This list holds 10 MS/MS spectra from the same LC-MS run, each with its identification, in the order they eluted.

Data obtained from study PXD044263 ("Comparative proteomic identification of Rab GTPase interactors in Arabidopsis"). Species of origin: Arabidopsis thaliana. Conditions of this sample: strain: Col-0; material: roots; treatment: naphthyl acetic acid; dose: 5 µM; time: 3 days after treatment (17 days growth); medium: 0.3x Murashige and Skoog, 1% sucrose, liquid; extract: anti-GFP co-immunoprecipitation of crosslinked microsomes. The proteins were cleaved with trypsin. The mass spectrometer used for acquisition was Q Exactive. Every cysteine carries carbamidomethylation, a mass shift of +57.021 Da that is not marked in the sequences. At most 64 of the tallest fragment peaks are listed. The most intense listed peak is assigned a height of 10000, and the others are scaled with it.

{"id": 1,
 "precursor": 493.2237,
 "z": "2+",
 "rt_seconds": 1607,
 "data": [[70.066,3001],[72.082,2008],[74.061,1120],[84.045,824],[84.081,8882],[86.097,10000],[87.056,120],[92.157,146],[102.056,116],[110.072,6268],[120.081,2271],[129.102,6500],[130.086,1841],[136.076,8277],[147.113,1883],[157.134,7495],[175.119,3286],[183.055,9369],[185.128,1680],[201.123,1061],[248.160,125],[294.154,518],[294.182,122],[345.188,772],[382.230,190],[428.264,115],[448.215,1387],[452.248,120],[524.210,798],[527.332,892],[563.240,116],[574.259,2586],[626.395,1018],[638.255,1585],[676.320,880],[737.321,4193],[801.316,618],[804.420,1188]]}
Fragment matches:
- 175.119: y1 +R
- 524.210: y4 +DM(ox)S
- 638.255: y5 +N
- 801.316: y6 +Y
- 185.128: b2 +AL
- 345.188: y3-CH4SO
- 574.259: y5-CH4SO
- 737.321: y6-CH4SO
- 157.134: a2
- 86.097: Imm-L/I
- 87.056: Imm-N
- 136.076: Imm-Y
First choice: ALYNDM(ox)SR
Estimated probability: 0.98

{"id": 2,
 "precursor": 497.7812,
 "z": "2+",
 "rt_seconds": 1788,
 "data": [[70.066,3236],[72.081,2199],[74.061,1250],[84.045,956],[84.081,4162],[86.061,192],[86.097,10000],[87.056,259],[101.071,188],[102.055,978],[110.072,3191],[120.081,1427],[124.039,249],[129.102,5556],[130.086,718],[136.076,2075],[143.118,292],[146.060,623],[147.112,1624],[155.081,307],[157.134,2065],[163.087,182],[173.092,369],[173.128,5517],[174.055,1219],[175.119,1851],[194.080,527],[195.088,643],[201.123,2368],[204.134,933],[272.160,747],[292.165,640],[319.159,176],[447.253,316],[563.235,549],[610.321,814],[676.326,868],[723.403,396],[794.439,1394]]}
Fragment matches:
- 147.112: y1 +K
- 204.134: y2 +G
- 319.159: y3 +D
- 447.253: y4 +K
- 610.321: y5 +Y
- 723.403: y6 +I
- 794.439: y7 +A
- 201.123: b2 +SL
- 272.160: b3 +A
- 129.102: y1-H2O
- 130.086: y1-NH3
- 173.128: a2
- 292.165: int YK
- 84.081: Imm-K-NH3
- 86.097: Imm-L/I
- 136.076: Imm-Y
First choice: SLAIYKDGK
Estimated probability: 0.99

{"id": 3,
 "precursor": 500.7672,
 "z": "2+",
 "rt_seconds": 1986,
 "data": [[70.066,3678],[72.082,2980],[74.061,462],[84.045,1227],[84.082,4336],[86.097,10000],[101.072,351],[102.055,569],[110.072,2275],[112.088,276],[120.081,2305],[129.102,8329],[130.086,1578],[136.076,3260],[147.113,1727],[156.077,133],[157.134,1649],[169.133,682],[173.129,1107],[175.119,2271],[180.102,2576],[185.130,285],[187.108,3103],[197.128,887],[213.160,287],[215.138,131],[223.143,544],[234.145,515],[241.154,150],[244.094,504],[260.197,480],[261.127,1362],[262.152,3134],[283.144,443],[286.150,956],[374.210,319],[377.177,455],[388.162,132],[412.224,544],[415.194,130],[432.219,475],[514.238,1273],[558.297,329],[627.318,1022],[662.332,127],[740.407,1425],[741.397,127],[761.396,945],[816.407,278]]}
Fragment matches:
- 175.119: y1 +R
- 262.152: y2 +S
- 377.177: y3 +D
- 514.238: y4 +H
- 627.318: y5 +L
- 740.407: y6 +L
- 261.127: b2 +LM(ox)
- 374.210: b3 +L
- 197.128: b2-CH4SO
- 86.097: Imm-L/I
- 110.072: Imm-H
- 112.088: Imm-R-NH3
First choice: LM(ox)LLHDSR
Estimated probability: 0.99

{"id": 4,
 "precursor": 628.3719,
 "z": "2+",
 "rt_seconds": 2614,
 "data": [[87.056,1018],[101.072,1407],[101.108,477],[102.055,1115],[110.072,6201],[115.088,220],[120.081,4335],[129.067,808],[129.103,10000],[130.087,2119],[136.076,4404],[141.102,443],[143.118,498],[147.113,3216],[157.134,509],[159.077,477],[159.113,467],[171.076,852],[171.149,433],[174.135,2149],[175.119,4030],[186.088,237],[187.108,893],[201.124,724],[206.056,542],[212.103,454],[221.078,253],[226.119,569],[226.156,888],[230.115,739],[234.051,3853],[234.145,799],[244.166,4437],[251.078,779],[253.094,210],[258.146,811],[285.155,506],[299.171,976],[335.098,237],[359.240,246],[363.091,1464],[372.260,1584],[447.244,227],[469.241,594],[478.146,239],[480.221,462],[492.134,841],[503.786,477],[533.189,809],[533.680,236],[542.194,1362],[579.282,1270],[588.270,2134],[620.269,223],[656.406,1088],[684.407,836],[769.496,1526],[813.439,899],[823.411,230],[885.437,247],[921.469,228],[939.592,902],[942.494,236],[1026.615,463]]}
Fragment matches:
- 147.113: y1 +K
- 244.166: y2 +P
- 372.260: y3 +K
- 656.406: y6 +NAV
- 769.496: y7 +L
- 939.592: y9 +GL
- 1026.615: y10 +S
- 129.067: b2 +AG
- 230.115: b3 +T
- 129.103: y1-H2O
- 130.087: y1-NH3
- 226.156: y2-H2O
- 212.103: b3-H2O
- 469.241: b6-H2O
- 101.072: a2
- 258.146: int SGL
- 285.155: int NAV
- 299.171: int LNA
- 87.056: Imm-N
- 101.108: Imm-K
First choice: AGTSGLLNAVKPK
Estimated probability: 0.99

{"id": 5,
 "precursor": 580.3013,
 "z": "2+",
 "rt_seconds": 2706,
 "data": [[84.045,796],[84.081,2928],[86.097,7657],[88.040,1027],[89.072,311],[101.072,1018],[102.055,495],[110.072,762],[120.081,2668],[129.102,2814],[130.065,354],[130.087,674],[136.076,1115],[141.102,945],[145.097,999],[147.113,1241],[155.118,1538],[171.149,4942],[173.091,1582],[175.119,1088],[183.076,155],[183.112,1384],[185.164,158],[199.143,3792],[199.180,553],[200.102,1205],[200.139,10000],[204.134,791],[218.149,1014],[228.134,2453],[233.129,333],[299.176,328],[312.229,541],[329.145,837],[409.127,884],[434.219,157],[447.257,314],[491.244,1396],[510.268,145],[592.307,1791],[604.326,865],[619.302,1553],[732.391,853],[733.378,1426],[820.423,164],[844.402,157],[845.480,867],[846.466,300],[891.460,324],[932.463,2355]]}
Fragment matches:
- 147.113: y1 +K
- 218.149: y2 +A
- 434.219: y4 +SE
- 491.244: y5 +G
- 604.326: y6 +I
- 733.378: y7 +E
- 932.463: y9 +AQ
- 228.134: b2 +NI
- 299.176: b3 +A
- 129.102: y1-H2O
- 130.087: y1-NH3
- 844.402: y8-NH3
- 200.139: a2
- 200.102: int AQ
- 329.145: int AQE
- 84.045: Imm-E-H2O
- 84.081: Imm-K-NH3
- 86.097: Imm-L/I
- 101.072: Imm-Q
- 102.055: Imm-E
First choice: NIAQEIGSEAK
Estimated probability: 0.99

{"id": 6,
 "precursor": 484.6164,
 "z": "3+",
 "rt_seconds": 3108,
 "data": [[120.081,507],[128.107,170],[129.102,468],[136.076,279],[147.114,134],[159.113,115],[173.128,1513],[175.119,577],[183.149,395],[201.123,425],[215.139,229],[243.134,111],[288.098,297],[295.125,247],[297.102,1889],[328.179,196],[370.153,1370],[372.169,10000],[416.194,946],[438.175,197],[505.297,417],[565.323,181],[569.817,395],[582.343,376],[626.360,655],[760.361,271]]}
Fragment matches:
- 175.119: y1 +R
- 582.343: y5
- 505.297: y10++
- 569.817: y11++ +E
- 626.360: y12++ +L
- 201.123: b2 +SI
- 565.323: y5-NH3
- 173.128: a2
First choice: SILEAGSVLPPGRR
Estimated probability: 0.90

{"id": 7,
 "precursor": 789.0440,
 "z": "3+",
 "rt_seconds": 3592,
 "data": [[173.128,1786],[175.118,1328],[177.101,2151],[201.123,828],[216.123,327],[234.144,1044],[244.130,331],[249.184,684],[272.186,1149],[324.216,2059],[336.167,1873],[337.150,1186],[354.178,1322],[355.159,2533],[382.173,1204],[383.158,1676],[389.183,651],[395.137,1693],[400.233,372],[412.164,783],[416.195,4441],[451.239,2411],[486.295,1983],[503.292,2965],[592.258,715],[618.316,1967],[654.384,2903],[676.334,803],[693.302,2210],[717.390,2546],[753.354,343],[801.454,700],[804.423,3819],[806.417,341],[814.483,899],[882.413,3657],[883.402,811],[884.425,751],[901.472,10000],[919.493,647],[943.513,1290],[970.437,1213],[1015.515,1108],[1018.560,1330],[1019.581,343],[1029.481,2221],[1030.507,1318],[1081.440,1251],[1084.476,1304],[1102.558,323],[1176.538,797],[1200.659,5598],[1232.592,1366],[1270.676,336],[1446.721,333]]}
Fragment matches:
- 175.118: y1 +R
- 503.292: y4 +TLN
- 618.316: y5 +D
- 717.390: y6 +V
- 804.423: y7 +S
- 901.472: y8 +P
- 451.239: y8++
- 1015.515: y9 +N
- 1102.558: y10 +S
- 882.413: b7
- 1029.481: b8 +F
- 1176.538: b9 +F
- 382.173: int FFS
First choice: VLHQQM(ox)EFFSSNPSVDTLNR
Estimated probability: 0.99

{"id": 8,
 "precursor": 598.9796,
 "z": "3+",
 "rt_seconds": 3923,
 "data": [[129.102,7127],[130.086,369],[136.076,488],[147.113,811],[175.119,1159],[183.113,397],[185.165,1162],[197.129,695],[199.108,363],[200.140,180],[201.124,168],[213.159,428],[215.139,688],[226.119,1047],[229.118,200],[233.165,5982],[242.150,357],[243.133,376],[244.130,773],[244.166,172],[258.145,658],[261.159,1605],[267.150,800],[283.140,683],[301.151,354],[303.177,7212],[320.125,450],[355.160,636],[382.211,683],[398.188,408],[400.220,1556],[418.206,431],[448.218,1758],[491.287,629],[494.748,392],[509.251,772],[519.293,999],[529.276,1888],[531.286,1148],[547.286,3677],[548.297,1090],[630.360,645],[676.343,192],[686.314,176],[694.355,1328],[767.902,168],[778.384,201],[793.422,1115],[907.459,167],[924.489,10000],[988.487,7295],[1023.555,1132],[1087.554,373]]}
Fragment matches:
- 175.119: y1 +R
- 303.177: y2 +Q
- 418.206: y3 +D
- 531.286: y4 +L
- 630.360: y5 +V
- 988.487: y8 +PNM(ox)
- 494.748: y8++
- 1087.554: y9 +V
- 694.355: y12++ +GDK
- 261.159: b2 +IF
- 924.489: y8-CH4SO
- 1023.555: y9-CH4SO
- 233.165: a2
- 301.151: int GDK
- 320.125: int FGD
- 400.220: int GDKV
- 448.218: int FGDK
- 686.314: int PNM(ox)VLD
First choice: IFFGDKVPNM(ox)VLDQR
Estimated probability: 0.99

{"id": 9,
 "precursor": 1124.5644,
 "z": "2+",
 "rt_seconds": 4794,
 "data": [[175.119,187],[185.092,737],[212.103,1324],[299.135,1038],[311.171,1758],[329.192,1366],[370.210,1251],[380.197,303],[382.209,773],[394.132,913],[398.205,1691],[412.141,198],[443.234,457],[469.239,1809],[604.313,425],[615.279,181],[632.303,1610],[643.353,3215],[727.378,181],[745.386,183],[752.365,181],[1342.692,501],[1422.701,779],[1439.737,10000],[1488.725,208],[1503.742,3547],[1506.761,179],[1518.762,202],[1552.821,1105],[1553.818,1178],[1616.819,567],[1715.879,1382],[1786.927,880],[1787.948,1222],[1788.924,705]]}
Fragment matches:
- 175.119: y1 +R
- 329.192: y3 +PG
- 443.234: y4 +N
- 1503.742: y14
- 752.365: y14++
- 1616.819: y15 +L
- 185.092: b2 +SP
- 299.135: b3 +N
- 398.205: b4 +V
- 469.239: b5 +A
- 632.303: b6 +Y
- 745.386: b7 +L
- 1342.692: y13-CH4SO
- 1439.737: y14-CH4SO
- 1552.821: y15-CH4SO
- 1715.879: y16-CH4SO
- 1786.927: y17-CH4SO
- 380.197: b4-H2O
- 615.279: b6-NH3
- 727.378: b7-H2O
- 370.210: a4
- 212.103: int PGG
- 311.171: int PNV
- 382.209: int PNVA
- 1553.818: y15-CH4SO 13C
First choice: SPNVAYLPGGQSM(ox)LFNLNPGR
Estimated probability: 0.90

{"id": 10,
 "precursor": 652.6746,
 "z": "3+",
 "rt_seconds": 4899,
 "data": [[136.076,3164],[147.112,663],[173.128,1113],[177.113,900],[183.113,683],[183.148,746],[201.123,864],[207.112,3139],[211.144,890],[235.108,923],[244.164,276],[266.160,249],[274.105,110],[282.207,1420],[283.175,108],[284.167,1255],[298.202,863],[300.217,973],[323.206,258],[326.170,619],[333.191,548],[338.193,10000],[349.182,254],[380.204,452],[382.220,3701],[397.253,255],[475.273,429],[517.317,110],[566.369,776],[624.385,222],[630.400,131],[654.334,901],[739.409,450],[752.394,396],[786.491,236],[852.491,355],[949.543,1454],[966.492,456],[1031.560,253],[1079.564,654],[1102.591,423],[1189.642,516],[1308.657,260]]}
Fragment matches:
- 147.112: y1 +K
- 284.167: y2 +H
- 397.253: y3 +I
- 624.385: y5 +QV
- 739.409: y6 +D
- 852.491: y7 +L
- 949.543: y8 +P
- 475.273: y8++
- 654.334: y11++ +EDN
- 235.108: b2 +AY
- 266.160: y2-H2O
- 207.112: a2
- 326.170: int PLD
- 136.076: Imm-Y
First choice: AYTSLLEDNPLDQVIHK
Estimated probability: 0.99